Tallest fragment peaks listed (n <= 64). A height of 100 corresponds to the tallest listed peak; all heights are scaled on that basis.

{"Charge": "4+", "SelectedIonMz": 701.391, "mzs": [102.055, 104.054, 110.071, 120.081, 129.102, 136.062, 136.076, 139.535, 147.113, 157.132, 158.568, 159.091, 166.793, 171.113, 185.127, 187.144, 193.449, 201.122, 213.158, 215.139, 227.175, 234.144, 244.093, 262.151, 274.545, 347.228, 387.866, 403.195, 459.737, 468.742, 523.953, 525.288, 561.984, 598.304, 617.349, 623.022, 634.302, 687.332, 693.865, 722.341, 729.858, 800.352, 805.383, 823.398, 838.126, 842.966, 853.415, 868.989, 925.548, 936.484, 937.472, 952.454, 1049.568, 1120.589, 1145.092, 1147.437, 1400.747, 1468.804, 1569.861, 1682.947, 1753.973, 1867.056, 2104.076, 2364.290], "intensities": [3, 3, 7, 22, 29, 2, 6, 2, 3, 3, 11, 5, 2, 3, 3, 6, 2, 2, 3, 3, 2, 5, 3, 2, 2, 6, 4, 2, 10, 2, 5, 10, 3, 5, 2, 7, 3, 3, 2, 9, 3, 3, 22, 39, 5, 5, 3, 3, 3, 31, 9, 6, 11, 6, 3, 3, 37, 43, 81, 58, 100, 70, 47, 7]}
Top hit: KYFPDATILALTTNEKTAHQLVLSK
Estimated probability: 0.90
Modified residues: none | Chemical formula: C128H208N32O38 | Calculated mass: 2801.5327 Da | Bond coverage: 11 of 24 | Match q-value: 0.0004 | From protein: Pyruvate kinase I (pykF, P0AD62) | Protein positions: 389-413 | Precursor neutral mass: 2801.535 Da | Order not fixed by the main ion series: K1-F3, P4-A6, T13-V22
Explained peaks:
immonium E 102.055
immonium H 110.071
immonium F 120.081
y1-H2O 129.102
immonium Y 136.076
y1 147.113
internal LA-CO 157.132
internal LA 185.127
internal LS 201.122
internal LV 213.158
y4-NH3(2+) 215.139
internal IL 227.175
y2 234.144
internal NE 244.093
y3 347.228
b7-H2O(2+) 403.195
b8-H2O(2+) 459.737
b8(2+) 468.742
y14(3+) 523.953
b9(2+) 525.288
b11(2+) 617.349
y17(3+) 623.022
b6 722.341
b7-H2O 805.383
b7 823.398
y16-NH3(2+) 868.989
b8 936.484
b9 1049.568
b10 1120.589
y13 1468.804
y14 1569.861
y15 1682.947
y16 1753.973
y17 1867.056
y22 2364.290

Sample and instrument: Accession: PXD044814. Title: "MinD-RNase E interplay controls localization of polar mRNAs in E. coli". Species: Escherichia coli. Experimental condition: strain: chi1488 (minicell-producing); material: minicells (cell poles); extract: anti-GFP pull-down of MS2-GFP-bound RNA, on-bead tryptic digest. The digestion used trypsin. Data were collected on Q Exactive Plus. Fragment peaks have been charge-reduced to 1+ wherever their charge could be determined.